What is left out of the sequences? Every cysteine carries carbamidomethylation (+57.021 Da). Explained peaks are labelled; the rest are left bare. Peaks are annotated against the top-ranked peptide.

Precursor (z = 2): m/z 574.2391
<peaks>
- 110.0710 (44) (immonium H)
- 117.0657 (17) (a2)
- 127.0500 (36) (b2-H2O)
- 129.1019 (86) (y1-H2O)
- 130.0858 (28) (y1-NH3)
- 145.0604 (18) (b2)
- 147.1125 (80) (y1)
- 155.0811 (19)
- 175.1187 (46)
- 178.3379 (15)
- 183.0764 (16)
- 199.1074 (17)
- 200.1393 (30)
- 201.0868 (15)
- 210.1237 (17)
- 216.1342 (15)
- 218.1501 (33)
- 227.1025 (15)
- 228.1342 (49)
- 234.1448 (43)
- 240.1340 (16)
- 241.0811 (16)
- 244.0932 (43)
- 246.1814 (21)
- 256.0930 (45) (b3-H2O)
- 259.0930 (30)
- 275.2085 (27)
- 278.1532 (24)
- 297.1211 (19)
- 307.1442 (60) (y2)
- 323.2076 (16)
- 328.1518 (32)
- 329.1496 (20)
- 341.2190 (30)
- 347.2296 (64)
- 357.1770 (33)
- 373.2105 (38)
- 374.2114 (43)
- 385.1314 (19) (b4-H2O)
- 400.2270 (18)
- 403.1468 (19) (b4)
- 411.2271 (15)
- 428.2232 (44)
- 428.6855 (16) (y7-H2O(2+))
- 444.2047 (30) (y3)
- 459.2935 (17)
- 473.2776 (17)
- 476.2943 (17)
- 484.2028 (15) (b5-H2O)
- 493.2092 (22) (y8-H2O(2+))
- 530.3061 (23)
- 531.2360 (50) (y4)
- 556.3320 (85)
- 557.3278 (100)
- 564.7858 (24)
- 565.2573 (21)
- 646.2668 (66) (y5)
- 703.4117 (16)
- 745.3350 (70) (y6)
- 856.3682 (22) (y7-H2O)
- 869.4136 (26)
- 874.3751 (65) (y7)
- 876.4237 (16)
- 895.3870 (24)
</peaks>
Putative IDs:
#1 GSEEVDSHCK (near certain, 99%)
Precursor mass error: +2.2 ppm
Share of listed intensity explained: 39%
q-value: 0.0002
Order not shown by the fragments: G1-S2

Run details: The biological source of the sample is Homo sapiens. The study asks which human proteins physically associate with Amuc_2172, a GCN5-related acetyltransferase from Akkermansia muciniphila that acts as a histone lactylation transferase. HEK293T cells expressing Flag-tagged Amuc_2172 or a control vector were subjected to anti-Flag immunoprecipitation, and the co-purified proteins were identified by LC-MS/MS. Experimental condition: strain: HEK293T; material: cells; genotype: overexpression of Flag-tagged Amuc_2172; treatment: bait: Flag-Amuc_2172; extract: anti-Flag immunoprecipitation. Enzymatic digestion was performed using trypsin. The instrument in this experiment was Orbitrap Fusion Lumos; ions were fragmented by HCD.